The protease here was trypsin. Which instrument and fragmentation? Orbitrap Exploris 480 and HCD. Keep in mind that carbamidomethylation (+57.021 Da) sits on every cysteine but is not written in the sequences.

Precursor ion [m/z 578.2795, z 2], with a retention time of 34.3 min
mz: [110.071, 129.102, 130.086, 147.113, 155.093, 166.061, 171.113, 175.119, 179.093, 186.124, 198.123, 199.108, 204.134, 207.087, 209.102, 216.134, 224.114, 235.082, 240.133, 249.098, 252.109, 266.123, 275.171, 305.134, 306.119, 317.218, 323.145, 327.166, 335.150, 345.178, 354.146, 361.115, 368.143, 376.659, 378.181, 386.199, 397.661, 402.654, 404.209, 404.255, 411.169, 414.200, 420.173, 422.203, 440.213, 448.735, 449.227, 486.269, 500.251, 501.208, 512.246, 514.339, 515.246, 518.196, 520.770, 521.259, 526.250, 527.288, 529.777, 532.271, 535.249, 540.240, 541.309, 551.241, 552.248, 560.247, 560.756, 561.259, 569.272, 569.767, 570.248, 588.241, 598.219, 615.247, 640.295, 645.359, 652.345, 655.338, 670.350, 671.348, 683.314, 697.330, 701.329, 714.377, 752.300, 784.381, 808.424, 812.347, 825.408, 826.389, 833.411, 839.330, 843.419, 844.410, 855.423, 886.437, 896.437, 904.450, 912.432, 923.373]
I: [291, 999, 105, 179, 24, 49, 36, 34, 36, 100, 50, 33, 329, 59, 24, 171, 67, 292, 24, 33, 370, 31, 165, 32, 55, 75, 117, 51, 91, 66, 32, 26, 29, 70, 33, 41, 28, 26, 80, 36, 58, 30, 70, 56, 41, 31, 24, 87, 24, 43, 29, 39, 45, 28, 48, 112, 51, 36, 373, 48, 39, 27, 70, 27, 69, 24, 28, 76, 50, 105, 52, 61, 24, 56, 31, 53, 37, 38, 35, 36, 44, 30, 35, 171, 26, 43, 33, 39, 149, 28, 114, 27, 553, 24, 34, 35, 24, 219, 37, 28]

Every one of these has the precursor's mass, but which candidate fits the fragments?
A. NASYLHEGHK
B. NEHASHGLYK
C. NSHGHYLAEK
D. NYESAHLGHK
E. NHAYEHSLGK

Option E. b and y ions matched in the spectrum: 2 for A, 2 for B, 2 for C, 2 for D and 16 for E.

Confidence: 0.99
Fragment matches: 110.071 -> Imm-H | 129.102 -> y1-H2O | 130.086 -> y1-NH3 | 147.113 -> y1 | 186.124 -> y2-H2O | 204.134 -> y2 | 224.114 -> a2 | 235.082 -> b2-NH3 | 252.109 -> b2 | 305.134 -> b3-H2O | 306.119 -> b3-NH3 | 317.218 -> y3 | 323.145 -> b3 | 327.166 -> y6-NH3 2+ | 368.143 -> b6-NH3 2+ | 376.659 -> b6 2+ | 404.255 -> y4 | 411.169 -> b7-H2O 2+ | 420.173 -> b7 2+ | 501.208 -> int(HAYE) | 512.246 -> y9-H2O 2+ | 521.259 -> y9 2+ | 541.309 -> y5 | 569.272 -> p-H2O 2+ | 569.767 -> p-NH3 2+ | 598.219 -> b5-NH3 | 615.247 -> b5 | 652.345 -> y6-H2O | 670.350 -> y6 | 752.300 -> b6 | 833.411 -> y7 | 839.330 -> b7 | 886.437 -> y8-H2O | 904.450 -> y8